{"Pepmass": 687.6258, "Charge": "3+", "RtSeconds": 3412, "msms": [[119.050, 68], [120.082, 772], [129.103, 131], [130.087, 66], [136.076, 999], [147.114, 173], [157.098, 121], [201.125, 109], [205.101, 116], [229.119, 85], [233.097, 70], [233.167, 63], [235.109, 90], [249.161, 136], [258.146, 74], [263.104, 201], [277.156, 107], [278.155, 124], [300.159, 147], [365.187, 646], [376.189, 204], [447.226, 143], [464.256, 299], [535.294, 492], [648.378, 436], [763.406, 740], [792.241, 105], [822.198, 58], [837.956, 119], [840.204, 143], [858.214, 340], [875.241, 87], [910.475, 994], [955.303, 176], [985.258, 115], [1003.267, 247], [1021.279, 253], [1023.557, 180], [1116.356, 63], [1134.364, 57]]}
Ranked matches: {"M(ox)C(cam)EC(cam)YDYLFDIAVSMK": "99%"}
PTMs: oxidation on M1, carbamidomethylation on C2 and carbamidomethylation on C4
Molecular formula: C89H133N19O29S4
Mass error: +7.6 ppm
Bond coverage: 10 of 15
Protein match: Methylthioribulose-1-phosphate dehydratase (APIP, Q96GX9)
Residues: 210-225
Precursor neutral mass: 2059.856 Da
Peak labels:
* 120.082 = immonium F
* 129.103 = y1-H2O
* 130.087 = y1-NH3
* 136.076 = immonium Y
* 147.114 = y1
* 201.125 = int(DI-CO)
* 229.119 = int(DI)
* 235.109 = int(FD-CO)
* 249.161 = int(YL-CO)
* 258.146 = int(AVS)
* 263.104 = int(FD)
* 277.156 = int(YL)
* 278.155 = y2
* 300.159 = int(DIA)
* 365.187 = y3
* 376.189 = int(LFD)
* 447.226 = y4-NH3
* 464.256 = y4
* 535.294 = y5
* 648.378 = y6
* 763.406 = y7
* 875.241 = b6
* 910.475 = y8
* 1023.557 = y9

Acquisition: The sample originates from Homo sapiens. MS/MS fragmentation: HCD.